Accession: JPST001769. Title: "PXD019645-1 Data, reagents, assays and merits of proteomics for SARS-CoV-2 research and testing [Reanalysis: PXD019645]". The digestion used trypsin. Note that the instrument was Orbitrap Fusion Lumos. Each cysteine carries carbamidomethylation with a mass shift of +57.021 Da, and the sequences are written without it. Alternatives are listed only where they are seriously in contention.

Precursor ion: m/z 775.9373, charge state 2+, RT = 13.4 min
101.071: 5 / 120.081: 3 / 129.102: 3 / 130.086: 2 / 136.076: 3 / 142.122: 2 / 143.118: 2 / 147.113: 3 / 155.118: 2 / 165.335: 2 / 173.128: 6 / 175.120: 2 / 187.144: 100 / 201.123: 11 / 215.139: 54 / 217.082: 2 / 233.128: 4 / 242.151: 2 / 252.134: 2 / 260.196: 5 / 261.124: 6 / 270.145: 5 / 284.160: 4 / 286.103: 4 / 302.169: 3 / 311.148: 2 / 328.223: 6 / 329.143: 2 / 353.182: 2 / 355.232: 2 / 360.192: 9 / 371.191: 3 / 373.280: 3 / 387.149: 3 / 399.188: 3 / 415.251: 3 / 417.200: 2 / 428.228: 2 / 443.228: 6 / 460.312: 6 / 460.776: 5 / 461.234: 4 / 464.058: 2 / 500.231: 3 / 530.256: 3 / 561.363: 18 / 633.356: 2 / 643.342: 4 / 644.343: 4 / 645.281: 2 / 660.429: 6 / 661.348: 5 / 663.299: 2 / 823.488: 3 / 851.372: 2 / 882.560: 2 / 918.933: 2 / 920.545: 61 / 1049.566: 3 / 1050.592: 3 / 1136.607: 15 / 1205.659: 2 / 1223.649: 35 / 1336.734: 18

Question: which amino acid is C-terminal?
That is lysine (K).

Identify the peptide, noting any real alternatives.
#1 TIISSEPYVTSLLK 0.99

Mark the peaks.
[(129.102, "y1-H2O"), (130.086, "y1-NH3"), (136.076, "imm. Y"), (147.113, "y1"), (173.128, "internal-IS-CO"), (187.144, "a2"), (201.123, "internal-IS"), (215.139, "b2"), (217.082, "internal-SE"), (233.128, "internal-PY-CO"), (260.196, "y2"), (261.124, "internal-PY"), (284.160, "internal-TSL-H2O"), (302.169, "internal-TSL"), (328.223, "b3"), (360.192, "internal-PYV"), (373.280, "y3"), (415.251, "b4"), (417.200, "internal-ISSE"), (460.312, "y4"), (460.776, "y8++"), (561.363, "y5"), (660.429, "y6"), (823.488, "y7"), (920.545, "y8"), (1223.649, "y11"), (1336.734, "y12")]

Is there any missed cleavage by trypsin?
No missed cleavages.

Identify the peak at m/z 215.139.
m/z 215.139, ion b2, the first 2 residues (TI), charge 1+.

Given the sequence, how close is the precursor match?
Calculated m/z: 775.9374; error: -0.2 ppm.

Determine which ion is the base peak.
Identity of m/z 187.144: a2 - the first 2 residues (TI), charge 1+, minus CO.